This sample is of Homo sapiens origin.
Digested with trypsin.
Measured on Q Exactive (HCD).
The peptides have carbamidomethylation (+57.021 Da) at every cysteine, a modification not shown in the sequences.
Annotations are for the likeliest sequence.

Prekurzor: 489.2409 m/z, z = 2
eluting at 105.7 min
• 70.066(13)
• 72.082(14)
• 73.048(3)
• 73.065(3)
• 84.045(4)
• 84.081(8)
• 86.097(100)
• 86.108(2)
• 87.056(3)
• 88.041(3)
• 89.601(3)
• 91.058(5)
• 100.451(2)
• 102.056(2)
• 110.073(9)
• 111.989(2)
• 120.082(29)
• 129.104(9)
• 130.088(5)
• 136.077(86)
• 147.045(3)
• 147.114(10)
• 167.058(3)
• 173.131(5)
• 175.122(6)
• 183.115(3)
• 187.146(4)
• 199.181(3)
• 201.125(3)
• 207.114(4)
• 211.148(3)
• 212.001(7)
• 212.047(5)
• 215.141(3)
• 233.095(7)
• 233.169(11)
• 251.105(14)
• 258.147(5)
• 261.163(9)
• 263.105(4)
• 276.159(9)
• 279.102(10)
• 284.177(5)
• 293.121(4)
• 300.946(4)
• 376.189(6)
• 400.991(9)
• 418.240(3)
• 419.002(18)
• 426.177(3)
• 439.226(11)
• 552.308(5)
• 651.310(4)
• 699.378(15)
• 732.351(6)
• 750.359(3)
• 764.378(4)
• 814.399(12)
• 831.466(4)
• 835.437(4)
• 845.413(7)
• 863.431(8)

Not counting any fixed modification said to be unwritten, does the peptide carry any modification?
No, there is none to report.

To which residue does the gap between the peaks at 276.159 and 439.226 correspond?
It works out to 163.067, which fits tyrosine (Y) (residue mass 163.063).

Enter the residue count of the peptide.
Its length is 7 residues.

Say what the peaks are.
147.11 y_1 +K; 276.16 y_2 +E; 439.23 y_3 +Y; 552.31 y_4 +L; 699.38 y_5 +F; 814.40 y_6 +D; 279.10 b_2 +YD; 426.18 b_3 +F; 129.10 y_1-H2O; 130.09 y_1-NH3; 258.15 y_2-H2O; 251.11 a_2; 233.17 FL-CO internal; 261.16 FL internal; 263.11 DF internal; 376.19 DFL internal; 84.05 imm(E-H2O); 84.08 imm(K-NH3); 86.10 imm(L/I); 88.04 imm(D); 102.06 imm(E); 120.08 imm(F); 136.08 imm(Y)

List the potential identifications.
YDFLYEK
Reliability: confident

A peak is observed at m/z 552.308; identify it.
mz=552.308; ion=y_4; description=the last 4 residues (LYEK), charge 1+